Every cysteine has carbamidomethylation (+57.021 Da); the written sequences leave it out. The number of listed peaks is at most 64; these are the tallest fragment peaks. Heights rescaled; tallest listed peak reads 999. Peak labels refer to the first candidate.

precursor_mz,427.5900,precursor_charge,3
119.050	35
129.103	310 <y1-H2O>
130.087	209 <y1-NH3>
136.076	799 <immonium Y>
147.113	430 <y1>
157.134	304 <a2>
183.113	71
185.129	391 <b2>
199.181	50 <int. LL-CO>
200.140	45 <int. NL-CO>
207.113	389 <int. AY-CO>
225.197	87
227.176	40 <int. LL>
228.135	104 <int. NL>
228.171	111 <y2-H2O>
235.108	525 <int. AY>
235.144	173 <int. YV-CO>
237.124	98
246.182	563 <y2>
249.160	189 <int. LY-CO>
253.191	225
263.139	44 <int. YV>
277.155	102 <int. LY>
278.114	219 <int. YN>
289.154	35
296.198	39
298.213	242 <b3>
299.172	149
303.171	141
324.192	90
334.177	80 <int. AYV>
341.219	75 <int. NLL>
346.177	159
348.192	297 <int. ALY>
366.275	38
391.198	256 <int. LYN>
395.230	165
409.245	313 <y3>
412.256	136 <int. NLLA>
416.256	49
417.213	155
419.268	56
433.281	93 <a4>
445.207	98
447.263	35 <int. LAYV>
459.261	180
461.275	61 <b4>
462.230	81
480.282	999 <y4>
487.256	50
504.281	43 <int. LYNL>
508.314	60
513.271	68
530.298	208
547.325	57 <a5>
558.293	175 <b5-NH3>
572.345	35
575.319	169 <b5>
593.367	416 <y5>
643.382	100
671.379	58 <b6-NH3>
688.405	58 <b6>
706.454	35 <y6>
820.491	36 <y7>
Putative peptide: LALYNLLAYVK [high, 90%]
Mods: none; Molecular formula: C63H101N13O15; Theoretical neutral mass: 1279.7540 Da; Mass error: -4.6 ppm; Matched intensity: 78%; Precursor neutral mass: 1279.748 Da

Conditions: Organism(s): Homo sapiens. Peptides were generated by digestion with trypsin. Fragmentation was carried out by HCD.